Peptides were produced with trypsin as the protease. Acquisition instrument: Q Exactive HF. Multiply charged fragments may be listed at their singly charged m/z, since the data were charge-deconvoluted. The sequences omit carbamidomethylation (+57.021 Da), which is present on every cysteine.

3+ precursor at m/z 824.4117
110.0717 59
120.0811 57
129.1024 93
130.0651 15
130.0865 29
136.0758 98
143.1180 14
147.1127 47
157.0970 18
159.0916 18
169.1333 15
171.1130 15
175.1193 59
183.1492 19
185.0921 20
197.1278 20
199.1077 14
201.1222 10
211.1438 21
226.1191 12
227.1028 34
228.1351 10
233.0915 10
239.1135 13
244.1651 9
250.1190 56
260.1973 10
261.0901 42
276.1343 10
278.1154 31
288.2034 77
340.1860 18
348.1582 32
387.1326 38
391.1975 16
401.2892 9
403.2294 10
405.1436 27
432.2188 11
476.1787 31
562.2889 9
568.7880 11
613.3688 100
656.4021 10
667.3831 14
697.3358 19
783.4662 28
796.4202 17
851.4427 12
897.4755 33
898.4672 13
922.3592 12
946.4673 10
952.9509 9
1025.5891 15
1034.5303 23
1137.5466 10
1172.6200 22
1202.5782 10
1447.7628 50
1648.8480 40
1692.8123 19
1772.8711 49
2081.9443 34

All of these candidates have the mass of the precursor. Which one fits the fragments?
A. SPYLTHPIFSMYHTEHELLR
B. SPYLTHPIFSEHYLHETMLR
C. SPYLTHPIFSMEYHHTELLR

A; SPYLTHPIFSMYHTEHELLR. Matches (b and y ions) = 11 for A, 6 for B and 7 for C.

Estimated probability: 99%
Matched peaks: 110.0717 imm(H) | 120.0811 imm(F) | 136.0758 imm(Y) | 157.0970 a2+ | 175.1193 y1+ | 185.0921 b2+ | 288.2034 y2+ | 348.1582 b3+ | 401.2892 y3+ | 562.2889 b5+ | 667.3831 y5+ | 796.4202 y6+ | 897.4755 y7+ | 946.4673 y15-H2O++ | 1034.5303 y8+ | 1772.8711 y14+